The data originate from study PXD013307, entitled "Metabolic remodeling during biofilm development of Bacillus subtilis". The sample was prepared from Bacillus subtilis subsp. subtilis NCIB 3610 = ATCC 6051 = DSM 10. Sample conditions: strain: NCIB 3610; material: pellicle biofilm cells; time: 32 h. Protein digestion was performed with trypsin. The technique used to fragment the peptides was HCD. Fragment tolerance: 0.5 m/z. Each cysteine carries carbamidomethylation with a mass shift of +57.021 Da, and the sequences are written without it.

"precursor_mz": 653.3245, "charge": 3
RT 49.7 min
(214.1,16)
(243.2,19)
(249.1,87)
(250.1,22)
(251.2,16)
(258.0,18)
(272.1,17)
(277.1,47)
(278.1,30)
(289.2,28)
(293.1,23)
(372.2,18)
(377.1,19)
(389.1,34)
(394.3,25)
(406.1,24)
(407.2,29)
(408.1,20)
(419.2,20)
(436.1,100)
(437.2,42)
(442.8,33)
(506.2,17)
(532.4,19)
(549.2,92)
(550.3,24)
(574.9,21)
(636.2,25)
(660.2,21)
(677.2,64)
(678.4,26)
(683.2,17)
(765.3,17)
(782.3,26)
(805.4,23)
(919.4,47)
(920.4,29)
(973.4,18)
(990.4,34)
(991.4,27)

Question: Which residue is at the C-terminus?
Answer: R = arginine.

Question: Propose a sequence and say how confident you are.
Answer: LYEYNVWANQQIFNR
Estimated probability: 0.99
Close rivals: -

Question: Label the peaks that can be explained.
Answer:
249.1,a2
272.1,y2-NH3
277.1,b2
289.2,y2
406.1,b3
419.2,y3-NH3
436.1,y3
549.2,y4
550.3,y4 13C
677.2,y5
678.4,y5 13C
683.2,b5
765.3,b6-NH3
782.3,b6
805.4,y6
919.4,y7
920.4,y7 13C
973.4,y8-NH3
990.4,y8
991.4,y8 13C

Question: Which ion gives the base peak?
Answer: That peak, m/z 436.1, is y3: the last 3 residues (FNR), charge 1+.